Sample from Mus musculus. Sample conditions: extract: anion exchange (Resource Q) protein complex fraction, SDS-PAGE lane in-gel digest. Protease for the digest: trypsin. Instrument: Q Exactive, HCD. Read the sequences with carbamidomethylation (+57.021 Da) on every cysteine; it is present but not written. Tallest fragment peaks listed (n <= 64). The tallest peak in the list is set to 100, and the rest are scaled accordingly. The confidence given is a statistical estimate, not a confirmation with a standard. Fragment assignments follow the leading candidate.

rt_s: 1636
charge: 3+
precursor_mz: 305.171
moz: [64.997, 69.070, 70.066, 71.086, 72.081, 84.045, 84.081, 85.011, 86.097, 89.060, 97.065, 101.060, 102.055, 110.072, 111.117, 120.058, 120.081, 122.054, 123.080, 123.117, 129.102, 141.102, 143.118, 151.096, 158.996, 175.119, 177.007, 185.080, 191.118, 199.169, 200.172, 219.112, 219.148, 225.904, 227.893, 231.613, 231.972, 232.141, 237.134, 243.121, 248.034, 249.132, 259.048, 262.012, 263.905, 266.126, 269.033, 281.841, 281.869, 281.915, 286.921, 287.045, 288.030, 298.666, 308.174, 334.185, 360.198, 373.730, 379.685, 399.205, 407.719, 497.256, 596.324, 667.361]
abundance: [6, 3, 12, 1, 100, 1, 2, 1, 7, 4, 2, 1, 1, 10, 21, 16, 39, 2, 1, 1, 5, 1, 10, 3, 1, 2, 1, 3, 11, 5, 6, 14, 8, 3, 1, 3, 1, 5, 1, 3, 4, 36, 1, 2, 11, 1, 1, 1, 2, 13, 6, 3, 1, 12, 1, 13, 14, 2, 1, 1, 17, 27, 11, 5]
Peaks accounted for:
72.08  imm(V)
84.05  imm(Q-NH3)
110.07  imm(H)
120.08  imm(F)
175.12  y1
191.12  internal FA-CO
219.11  internal FA
219.15  a2
232.14  y2
237.13  internal VH
249.13  y4^2
266.13  internal HQ
298.67  y5^2
308.17  internal AVH
334.19  y6^2
360.20  y3
399.21  y7-NH3^2
407.72  y7^2
497.26  y4
596.32  y5
667.36  y6
Proposed sequence: VFAVHQGR 99%
Modified residues: none | Intensity explained: 65% | Protein: Fibronectin (Fn1, P11276) | Position in protein: 976-983 | Observed mass: 912.491 Da | Order not shown by the fragments: none